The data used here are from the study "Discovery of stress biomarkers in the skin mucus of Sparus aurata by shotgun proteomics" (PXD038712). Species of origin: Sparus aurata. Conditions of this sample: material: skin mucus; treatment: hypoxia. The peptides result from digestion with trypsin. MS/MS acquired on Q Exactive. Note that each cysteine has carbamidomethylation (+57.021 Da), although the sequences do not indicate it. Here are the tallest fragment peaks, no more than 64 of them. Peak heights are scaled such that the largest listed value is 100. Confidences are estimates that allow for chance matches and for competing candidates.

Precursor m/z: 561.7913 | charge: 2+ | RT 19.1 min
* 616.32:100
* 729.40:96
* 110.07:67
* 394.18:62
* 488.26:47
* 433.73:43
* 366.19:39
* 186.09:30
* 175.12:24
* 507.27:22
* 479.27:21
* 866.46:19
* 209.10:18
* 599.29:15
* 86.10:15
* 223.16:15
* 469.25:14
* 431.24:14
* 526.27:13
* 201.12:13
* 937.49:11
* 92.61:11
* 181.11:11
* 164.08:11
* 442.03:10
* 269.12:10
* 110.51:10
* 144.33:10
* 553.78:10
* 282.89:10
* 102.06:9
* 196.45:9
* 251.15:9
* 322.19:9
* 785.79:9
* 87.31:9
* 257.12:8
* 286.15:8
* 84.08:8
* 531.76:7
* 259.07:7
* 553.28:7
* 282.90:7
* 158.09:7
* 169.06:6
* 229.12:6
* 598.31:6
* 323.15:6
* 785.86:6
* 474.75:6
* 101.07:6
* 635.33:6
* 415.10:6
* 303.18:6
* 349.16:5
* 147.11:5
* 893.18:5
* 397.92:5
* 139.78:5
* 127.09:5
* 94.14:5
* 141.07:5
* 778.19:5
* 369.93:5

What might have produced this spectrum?
ANAHIQGGAQR
Confidence in the match: 99%

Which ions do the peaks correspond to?
y1: 175.12
y2: 303.18
y4: 431.24
y5: 488.26
y6: 616.32
y7: 729.40
y8: 866.46
y8^2: 433.73
y9^2: 469.25
y10^2: 526.27
b2: 186.09
b3: 257.12
b4: 394.18
b5: 507.27
b6: 635.33
y2-17: 286.15
y6-17: 599.29
b2-17: 169.06
a2: 158.09
a4: 366.19
a5: 479.27
precursor-17^2: 553.28
int AH-28: 181.11
int AH: 209.10
int HI-28: 223.16
int HI: 251.15
int AHI: 322.19
int NAH: 323.15
Imm-L/I: 86.10
Imm-Q: 101.07
Imm-H: 110.07

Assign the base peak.
The peak at m/z 616.32 is the ion y6, which here means the last 6 residues (QGGAQR), charge 1+.

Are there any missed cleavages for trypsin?
The peptide contains none.

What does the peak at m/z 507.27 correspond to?
The ion at m/z 507.27 is b5, corresponding to the first 5 residues (ANAHI), charge 1+.